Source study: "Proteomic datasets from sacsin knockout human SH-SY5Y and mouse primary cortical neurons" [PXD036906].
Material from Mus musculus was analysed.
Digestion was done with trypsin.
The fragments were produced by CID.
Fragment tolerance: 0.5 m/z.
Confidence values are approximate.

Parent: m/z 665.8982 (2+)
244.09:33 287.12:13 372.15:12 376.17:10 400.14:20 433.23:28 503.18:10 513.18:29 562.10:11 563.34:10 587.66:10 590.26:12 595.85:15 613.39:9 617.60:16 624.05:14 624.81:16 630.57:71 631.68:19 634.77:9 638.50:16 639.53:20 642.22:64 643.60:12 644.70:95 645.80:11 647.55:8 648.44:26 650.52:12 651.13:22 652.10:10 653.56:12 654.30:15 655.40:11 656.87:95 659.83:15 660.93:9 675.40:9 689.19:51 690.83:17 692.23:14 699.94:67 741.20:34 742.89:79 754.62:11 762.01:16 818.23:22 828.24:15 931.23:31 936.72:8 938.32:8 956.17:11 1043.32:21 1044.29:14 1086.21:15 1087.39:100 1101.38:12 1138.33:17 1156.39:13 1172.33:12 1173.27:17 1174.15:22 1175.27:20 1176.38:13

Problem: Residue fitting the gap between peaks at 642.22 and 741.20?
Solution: The distance between the peaks is 98.98, which fits the residue mass of valine (V), 99.07.

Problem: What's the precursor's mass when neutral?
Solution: 1329.782 Da, i.e. (m/z − 1.00728) × 2.

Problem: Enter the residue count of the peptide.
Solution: A total of 10 residues.

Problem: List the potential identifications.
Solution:
* (tmt)-GLLEVSQSLR (prob. 99%)

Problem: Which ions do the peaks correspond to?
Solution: 503.18 y4, 590.26 y5, 689.19 y6, 818.23 y7, 931.23 y8, 400.14 b2, 513.18 b3, 642.22 b4, 741.20 b5, 828.24 b6, 1043.32 b8, 1156.39 b9, 938.32 b7-H2O, 372.15 a2, 656.87 prec-H2O++, 1044.29 b8 13C

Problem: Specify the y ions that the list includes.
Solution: y4, y5, y6, y7 and y8.